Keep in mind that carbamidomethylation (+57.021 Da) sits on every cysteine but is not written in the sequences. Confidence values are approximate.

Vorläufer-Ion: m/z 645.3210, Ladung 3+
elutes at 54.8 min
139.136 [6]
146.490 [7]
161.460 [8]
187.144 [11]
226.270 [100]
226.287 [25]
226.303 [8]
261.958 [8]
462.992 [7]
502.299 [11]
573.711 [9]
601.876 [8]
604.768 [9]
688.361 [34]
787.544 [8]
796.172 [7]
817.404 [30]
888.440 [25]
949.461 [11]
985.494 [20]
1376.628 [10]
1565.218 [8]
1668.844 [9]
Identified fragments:
502.299,y4
688.361,y6 +GE
817.404,y7 +E
888.440,y8 +A
985.494,y9 +P
1376.628,y12 +FED
949.461,b8
187.144,a2
Best candidate: LTSQKFEDPAEGEEVVR (confidence 90%)
Modified residues: none
Theoretical neutral mass: 1932.9429 Da
Matched intensity: 40%
Cleavages seen: 6 of 16
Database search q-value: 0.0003
Order taken from the database: L1-K5, F6-D8, G12-E13, E14-R17

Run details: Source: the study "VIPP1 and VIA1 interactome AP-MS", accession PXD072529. Species listed for the study: Synechocystis sp. PCC 6803 and Chlamydomonas reinhardtii. Sample conditions: extract: co-immunoprecipitation eluate, in-gel trypsin digest. Cleavage enzyme: trypsin. Fragmentation method: HCD.